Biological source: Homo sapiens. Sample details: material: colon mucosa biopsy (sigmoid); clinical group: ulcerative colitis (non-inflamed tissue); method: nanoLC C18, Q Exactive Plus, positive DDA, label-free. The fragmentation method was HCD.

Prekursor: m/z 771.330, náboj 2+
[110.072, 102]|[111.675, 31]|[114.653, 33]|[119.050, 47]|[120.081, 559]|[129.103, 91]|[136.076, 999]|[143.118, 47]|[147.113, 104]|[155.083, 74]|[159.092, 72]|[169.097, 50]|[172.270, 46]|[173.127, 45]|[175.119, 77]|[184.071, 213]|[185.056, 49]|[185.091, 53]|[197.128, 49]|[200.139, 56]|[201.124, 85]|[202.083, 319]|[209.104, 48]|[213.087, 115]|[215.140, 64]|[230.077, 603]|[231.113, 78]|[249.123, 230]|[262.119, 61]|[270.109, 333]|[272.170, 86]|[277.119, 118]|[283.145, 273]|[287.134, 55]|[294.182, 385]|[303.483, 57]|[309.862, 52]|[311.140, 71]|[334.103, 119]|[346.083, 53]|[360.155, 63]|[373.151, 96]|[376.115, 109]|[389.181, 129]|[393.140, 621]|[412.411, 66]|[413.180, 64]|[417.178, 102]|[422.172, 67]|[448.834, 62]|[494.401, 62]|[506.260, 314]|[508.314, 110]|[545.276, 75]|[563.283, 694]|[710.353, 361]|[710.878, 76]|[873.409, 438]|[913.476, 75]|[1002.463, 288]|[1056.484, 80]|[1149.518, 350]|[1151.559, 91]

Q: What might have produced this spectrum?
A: NDYFEYFGPDFK - near certain

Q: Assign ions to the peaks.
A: imm. F (120.08), y1-H2O (129.10), imm. Y (136.08), y1 (147.11), int. GP (155.08), int. PD-CO (185.09), a2 (202.08), int. PD (213.09), b2 (230.08), int. FE-CO (249.12), int. GPD (270.11), int. FE (277.12), int. YF-CO (283.15), y2 (294.18), int. YF (311.14), int. PDF (360.16), b3-NH3 (376.12), b3 (393.14), int. FGPD (417.18), y4 (506.26), y5-H2O (545.28), y5 (563.28), y6 (710.35), y7 (873.41), y8 (1002.46), y9 (1149.52)